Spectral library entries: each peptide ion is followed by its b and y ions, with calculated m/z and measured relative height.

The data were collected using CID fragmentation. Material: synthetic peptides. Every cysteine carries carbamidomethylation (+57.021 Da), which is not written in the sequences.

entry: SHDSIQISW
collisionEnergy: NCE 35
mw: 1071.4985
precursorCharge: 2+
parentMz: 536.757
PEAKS
{205.0972, 412} y1 / {214.0822, 7} b4²⁺ / {225.0982, 13} b2 / {292.1292, 799} y2 / {334.6536, 4} b6²⁺
{340.1252, 12} b3 / {391.1956, 48} b7²⁺ / {405.2133, 154} y3 / {427.1572, 22} b4 / {434.7116, 220} b8²⁺
{493.2405, 8} y8²⁺ / {540.2413, 3} b5 / {646.3559, 12} y5 / {668.2998, 245} b6 / {733.3879, 4} y6
{781.3839, 999} b7 / {848.4149, 7} y7 / {868.4159, 773} b8 / {985.4738, 1} y8

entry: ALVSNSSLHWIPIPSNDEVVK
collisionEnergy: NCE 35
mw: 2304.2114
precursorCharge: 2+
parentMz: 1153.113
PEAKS
{345.2496, 5} y3 / {371.2289, 4} b4 / {474.2922, 46} y4 / {485.2718, 5} b5 / {548.2827, 1} b10²⁺
{549.2955, 1} y10²⁺ / {572.3038, 5} b6 / {589.3192, 16} y5 / {653.3511, 4} b12²⁺ / {659.3359, 5} b7
{703.3621, 16} y6 / {758.4196, 1} b14²⁺ / {767.4066, 5} y13²⁺ / {772.4199, 13} b8 / {790.3941, 14} y7
{801.9355, 2} b15²⁺ / {867.4647, 4} y15²⁺ / {887.4469, 475} y8 / {909.4789, 150} b9 / {910.9807, 74} y16²⁺
{916.4705, 8} b17²⁺ / {968.0021, 8} y17²⁺ / {980.9918, 7} b18²⁺ / {1000.5309, 21} y9 / {1030.5260, 12} b19²⁺
{1061.0524, 29} y19²⁺ / {1080.0602, 66} b20²⁺ / {1095.5582, 331} b10 / {1097.5837, 999} y10 / {1117.5944, 11} y20²⁺
{1208.6422, 784} b11 / {1210.6677, 344} y11 / {1305.6949, 27} b12 / {1396.7471, 144} y12 / {1418.7791, 367} b13
{1515.8318, 6} b14 / {1533.8060, 109} y13 / {1602.8639, 6} b15 / {1646.8900, 11} y14 / {1716.9067, 8} b16
{1733.9221, 13} y15 / {1820.9541, 6} y16 / {1831.9337, 26} b17 / {1934.9971, 2} y17 / {1960.9763, 12} b18

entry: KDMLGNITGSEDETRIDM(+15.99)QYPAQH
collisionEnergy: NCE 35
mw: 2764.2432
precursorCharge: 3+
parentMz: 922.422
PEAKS
{284.1353, 11} y2 / {308.1479, 1} y5²⁺ / {330.1627, 4} b6²⁺ / {355.1725, 15} y3 / {372.1772, 1} y6²⁺
{375.1697, 19} b3 / {437.2286, 5} b8²⁺ / {445.6949, 1} y7²⁺ / {452.2252, 280} y4 / {488.2537, 30} b4
{503.2084, 3} y8²⁺ / {509.2553, 8} b10²⁺ / {545.2752, 24} b5 / {559.7504, 6} y9²⁺ / {573.7766, 6} b11²⁺
{615.2885, 89} y5 / {631.2901, 17} b12²⁺ / {637.8010, 7} y10²⁺ / {659.3181, 23} b6 / {688.3248, 93} y11²⁺
{695.8114, 5} b13²⁺ / {743.3471, 27} y6 / {746.3352, 9} b14²⁺ / {752.8461, 97} y12²⁺ / {772.4022, 100} b7
{810.3596, 62} y13²⁺ / {824.3858, 49} b15²⁺ / {873.4499, 71} b8 / {880.9278, 57} b16²⁺ / {890.3825, 189} y7
{930.4713, 31} b9 / {938.4413, 164} b17²⁺ / {946.9076, 145} y16²⁺ / {997.4315, 270} y17²⁺ / {1005.4095, 22} y8
{1011.9590, 48} b18²⁺ / {1017.5034, 27} b10 / {1053.9735, 84} y18²⁺ / {1075.9883, 251} b19²⁺ / {1110.9950, 100} y19²⁺
{1118.4935, 18} y9 / {1139.5056, 319} y20²⁺ / {1146.5459, 45} b11 / {1157.5199, 808} b20²⁺ / {1196.0477, 90} y21²⁺
{1206.0463, 27} b21²⁺ / {1241.5648, 317} b22²⁺ / {1261.5680, 242} y22²⁺ / {1261.5729, 242} b12 / {1274.5946, 75} y10
{1305.5941, 999} b23²⁺ / {1319.0814, 341} y23²⁺ / {1375.6423, 10} y11 / {1390.6155, 57} b13 / {1491.6632, 6} b14
{1504.6849, 7} y12 / {1619.7118, 4} y13 / {1647.7643, 4} b15 / {1748.7544, 6} y14 / {1760.8484, 3} b16
{1835.7865, 1} y15 / {1875.8752, 14} b17 / {1892.8080, 4} y16 / {1993.8556, 1} y17

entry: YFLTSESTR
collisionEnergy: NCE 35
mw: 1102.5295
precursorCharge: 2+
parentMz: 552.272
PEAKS
{175.1190, 6} y1 / {276.1666, 15} y2 / {311.1390, 524} b2 / {340.6641, 1} y6²⁺ / {363.1987, 63} y3
{397.2061, 29} y7²⁺ / {424.2231, 178} b3 / {470.7404, 15} y8²⁺ / {492.2412, 80} y4 / {525.2708, 130} b4
{579.2733, 275} y5 / {612.3028, 19} b5 / {680.3210, 575} y6 / {741.3454, 24} b6 / {793.4050, 999} y7
{828.3774, 9} b7 / {929.4251, 6} b8 / {940.4734, 26} y8

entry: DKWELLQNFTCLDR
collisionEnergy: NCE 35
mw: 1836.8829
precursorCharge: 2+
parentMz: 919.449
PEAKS
{290.1459, 47} y2 / {403.2299, 82} y3 / {430.2085, 136} b3 / {457.2425, 8} b7²⁺ / {463.2134, 3} y7²⁺
{514.2640, 26} b8²⁺ / {527.2427, 7} y8²⁺ / {559.2511, 117} b4 / {563.2606, 302} y4 / {583.7848, 10} y9²⁺
{587.7982, 4} b9²⁺ / {638.3220, 16} b10²⁺ / {640.3268, 15} y10²⁺ / {664.3083, 452} y5 / {672.3351, 232} b5
{704.8481, 4} y11²⁺ / {718.3373, 8} b11²⁺ / {774.8794, 7} b12²⁺ / {785.4192, 538} b6 / {811.3767, 394} y6
{913.4778, 1} b7 / {925.4196, 575} y7 / {1027.5208, 89} b8 / {1053.4781, 999} y8 / {1166.5623, 933} y9
{1174.5891, 133} b9 / {1275.6368, 102} b10 / {1279.6464, 521} y10 / {1408.6890, 339} y11 / {1435.6675, 45} b11
{1548.7516, 61} b12 / {1594.7682, 169} y12 / {1663.7784, 145} b13 / {1722.8632, 1} y13

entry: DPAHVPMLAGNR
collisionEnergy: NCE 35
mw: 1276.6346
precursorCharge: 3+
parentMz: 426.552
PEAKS
{145.0846, 1} y2²⁺ / {175.1190, 18} y1 / {209.1139, 133} y4²⁺ / {211.0951, 2} b4²⁺ / {213.0870, 6} b2
{260.6294, 3} b5²⁺ / {265.6559, 177} y5²⁺ / {284.1241, 4} b3 / {289.1619, 35} y2 / {309.1557, 65} b6²⁺
{331.1761, 7} y6²⁺ / {346.1833, 675} y3 / {374.6760, 183} b7²⁺ / {379.7025, 90} y7²⁺ / {417.2205, 999} y4
{421.1830, 2} b4 / {429.2367, 3} y8²⁺ / {431.2180, 63} b8²⁺ / {466.7366, 661} b9²⁺ / {495.2473, 38} b10²⁺
{497.7662, 10} y9²⁺ / {520.2514, 51} b5 / {530.3045, 233} y5 / {533.2847, 34} y10²⁺ / {581.8111, 15} y11²⁺
{617.3042, 18} b6 / {661.3450, 13} y6 / {748.3447, 214} b7 / {758.3978, 3} y7 / {857.4662, 1} y8
{861.4287, 100} b8

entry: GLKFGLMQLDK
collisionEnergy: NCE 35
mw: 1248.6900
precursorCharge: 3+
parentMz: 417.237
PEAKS
{147.1128, 19} y1 / {171.1128, 138} b2 / {188.1155, 4} y3²⁺ / {223.6417, 1} b4²⁺ / {252.1448, 89} y4²⁺
{252.1525, 89} b5²⁺ / {262.1397, 75} y2 / {299.2078, 57} b3 / {308.6945, 180} b6²⁺ / {317.6651, 461} y5²⁺
{374.2071, 284} y6²⁺ / {374.2147, 284} b7²⁺ / {375.2238, 400} y3 / {402.7178, 28} y7²⁺ / {438.2440, 130} b8²⁺
{446.2762, 55} b4 / {476.2520, 111} y8²⁺ / {494.7860, 49} b9²⁺ / {503.2824, 815} y4 / {503.2976, 815} b5
{540.2995, 999} y9²⁺ / {552.2995, 76} b10²⁺ / {596.8416, 6} y10²⁺ / {616.3817, 393} b6 / {634.3229, 322} y5
{747.4069, 104} y6 / {747.4222, 104} b7 / {804.4284, 3} y7 / {875.4808, 6} b8 / {951.4968, 11} y8

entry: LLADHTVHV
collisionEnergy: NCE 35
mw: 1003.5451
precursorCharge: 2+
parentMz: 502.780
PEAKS
{227.1754, 168} b2 / {228.1343, 31} y4²⁺ / {255.1452, 129} y2 / {296.6637, 21} y5²⁺ / {298.2125, 34} b3
{354.1772, 64} y6²⁺ / {354.2136, 64} y3 / {389.6957, 663} y7²⁺ / {413.2395, 100} b4 / {444.2403, 999} b8²⁺
{446.2378, 361} y8²⁺ / {455.2613, 83} y4 / {550.2984, 53} b5 / {592.3202, 154} y5 / {651.3461, 26} b6
{707.3471, 137} y6 / {750.4145, 133} b7 / {778.3842, 630} y7 / {887.4734, 36} b8 / {891.4683, 19} y8

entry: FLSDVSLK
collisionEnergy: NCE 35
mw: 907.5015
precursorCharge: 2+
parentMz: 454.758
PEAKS
{147.1128, 3} y1 / {260.1969, 5} y2 / {261.1598, 283} b2 / {281.1658, 1} y5²⁺ / {324.6818, 1} y6²⁺
{347.2289, 16} y3 / {348.1918, 17} b3 / {381.2238, 3} y7²⁺ / {463.2187, 6} b4 / {561.3243, 26} y5
{562.2871, 11} b5 / {648.3563, 999} y6 / {649.3192, 204} b6 / {761.4404, 38} y7 / {762.4033, 12} b7

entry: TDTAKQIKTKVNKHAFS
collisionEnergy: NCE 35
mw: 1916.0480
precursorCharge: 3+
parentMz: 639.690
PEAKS
{217.0819, 139} b2 / {231.1108, 45} y4²⁺ / {253.1183, 166} y2 / {259.1345, 1} b5²⁺ / {295.1583, 7} y5²⁺
{318.1296, 73} b3 / {323.1638, 74} b6²⁺ / {324.1554, 59} y3 / {352.1797, 22} y6²⁺ / {389.1667, 64} b4
{401.7140, 27} y7²⁺ / {461.2143, 402} y4 / {465.7614, 110} y8²⁺ / {494.2771, 170} b9²⁺ / {516.2853, 304} y9²⁺
{517.2617, 230} b5 / {558.3246, 548} b10²⁺ / {580.3328, 234} y10²⁺ / {589.3093, 272} y5 / {607.8588, 304} b11²⁺
{645.3203, 102} b6 / {664.8802, 198} b12²⁺ / {700.9041, 322} y12²⁺ / {703.3522, 358} y6 / {728.9277, 887} b13²⁺
{758.4043, 383} b7 / {764.9515, 631} y13²⁺ / {797.4572, 271} b14²⁺ / {800.4701, 489} y14²⁺ / {802.4206, 680} y7
{832.9758, 999} b15²⁺ / {850.9940, 885} y15²⁺ / {886.4993, 233} b8 / {906.5099, 77} b16²⁺ / {908.5074, 147} y16²⁺
{930.5156, 131} y8 / {987.5469, 73} b9 / {1031.5632, 195} y9 / {1115.6418, 26} b10 / {1159.6582, 19} y10
{1214.7103, 12} b11 / {1272.7423, 14} y11 / {1328.7533, 5} b12 / {1456.8481, 3} b13

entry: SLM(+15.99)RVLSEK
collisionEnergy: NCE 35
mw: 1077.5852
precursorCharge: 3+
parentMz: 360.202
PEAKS
{147.1128, 20} y1 / {182.0974, 1} y3²⁺ / {201.1234, 80} b2 / {238.6394, 4} y4²⁺ / {252.6336, 9} b4²⁺
{276.1554, 6} y2 / {288.1736, 94} y5²⁺ / {302.1678, 52} b5²⁺ / {348.1588, 22} b3 / {363.1874, 3} y3
{366.2242, 12} y6²⁺ / {402.2258, 5} b7²⁺ / {439.7419, 999} y7²⁺ / {466.7471, 9} b8²⁺ / {476.2715, 74} y4
{496.2839, 64} y8²⁺ / {504.2599, 13} b4 / {575.3399, 5} y5 / {603.3283, 17} b5 / {716.4124, 2} b6
{803.4444, 1} b7